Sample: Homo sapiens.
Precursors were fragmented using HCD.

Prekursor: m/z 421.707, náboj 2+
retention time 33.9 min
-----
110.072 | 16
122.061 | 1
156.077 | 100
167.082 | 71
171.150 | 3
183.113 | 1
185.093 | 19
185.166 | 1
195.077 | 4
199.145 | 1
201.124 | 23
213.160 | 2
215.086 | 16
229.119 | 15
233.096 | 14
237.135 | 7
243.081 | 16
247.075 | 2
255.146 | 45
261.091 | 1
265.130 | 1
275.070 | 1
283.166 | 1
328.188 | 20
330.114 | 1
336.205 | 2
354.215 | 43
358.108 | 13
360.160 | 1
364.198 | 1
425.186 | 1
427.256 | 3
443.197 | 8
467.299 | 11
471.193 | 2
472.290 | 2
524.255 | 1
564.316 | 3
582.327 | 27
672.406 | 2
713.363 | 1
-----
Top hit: EMDIVVH
Est. probability: 99%
Runners-up: none in contention
Modified residues: none; Elemental formula: C36H59N9O12S; Calculated monoisotopic mass: 841.4004 Da; Backbone bonds with an ion: 6 of 6; Organism: Homo sapiens; Observed mass: 841.399 Da
Identified fragments:
m/z 156.08: y1
m/z 255.15: y2
m/z 354.22: y3
m/z 467.30: y4
m/z 582.33: y5
m/z 713.36: y6
m/z 261.09: b2
m/z 237.14: y2-H2O
m/z 336.21: y3-H2O
m/z 564.32: y5-H2O
m/z 243.08: b2-H2O
m/z 358.11: b3-H2O
m/z 471.19: b4-H2O
m/z 233.10: a2
m/z 171.15: int(VV-CO)
m/z 185.17: int(IV-CO)
m/z 199.15: int(VV)
m/z 201.12: int(DI-CO)
m/z 213.16: int(IV)
m/z 229.12: int(DI)
m/z 247.08: int(MD)
m/z 328.19: int(DIV)
m/z 360.16: int(MDI)
m/z 427.26: int(DIVV)
m/z 110.07: Imm-H